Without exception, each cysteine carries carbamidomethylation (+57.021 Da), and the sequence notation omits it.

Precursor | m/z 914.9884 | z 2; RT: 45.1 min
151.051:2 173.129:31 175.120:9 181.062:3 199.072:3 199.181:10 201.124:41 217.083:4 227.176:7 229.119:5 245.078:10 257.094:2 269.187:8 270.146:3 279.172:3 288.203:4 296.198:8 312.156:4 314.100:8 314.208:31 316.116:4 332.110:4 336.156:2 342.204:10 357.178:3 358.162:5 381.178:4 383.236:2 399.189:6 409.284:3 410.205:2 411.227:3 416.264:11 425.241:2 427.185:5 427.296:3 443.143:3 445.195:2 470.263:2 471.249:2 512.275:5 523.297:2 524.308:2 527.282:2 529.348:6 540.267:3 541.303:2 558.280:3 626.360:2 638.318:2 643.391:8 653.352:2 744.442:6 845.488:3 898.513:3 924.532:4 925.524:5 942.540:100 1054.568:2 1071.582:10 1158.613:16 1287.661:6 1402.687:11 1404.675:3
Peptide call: SILIDESEPTTNIQIR
Confidence in the match: 0.99
Close rivals: nothing close
Mods: none
Elemental formula: C78H133N21O29
Precursor error: +2.4 ppm
Species: Homo sapiens
Measured neutral mass: 1827.962 Da
Order not shown by the fragments: S1-I2
Assigned peaks: 173.129 -> a2, 175.120 -> y1, 199.072 -> internal ES-H2O, 199.181 -> internal IL-CO, 201.124 -> b2, 217.083 -> internal ES, 227.176 -> internal IL, 229.119 -> internal ID, 245.078 -> internal DE, 288.203 -> y2, 296.198 -> b3-H2O, 314.100 -> internal DES-H2O, 314.208 -> b3, 332.110 -> internal DES, 342.204 -> internal LID, 358.162 -> internal IDE, 409.284 -> b4-H2O, 416.264 -> y3, 427.296 -> b4, 445.195 -> internal IDES, 471.249 -> internal LIDE, 524.308 -> b5-H2O, 527.282 -> internal PTTNI, 529.348 -> y4, 626.360 -> y5-NH3, 643.391 -> y5, 653.352 -> b6-H2O, 744.442 -> y6, 845.488 -> y7, 924.532 -> y8-H2O, 942.540 -> y8, 1071.582 -> y9, 1158.613 -> y10, 1287.661 -> y11, 1402.687 -> y12

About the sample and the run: Species of origin: Homo sapiens. Fragmentation method: HCD.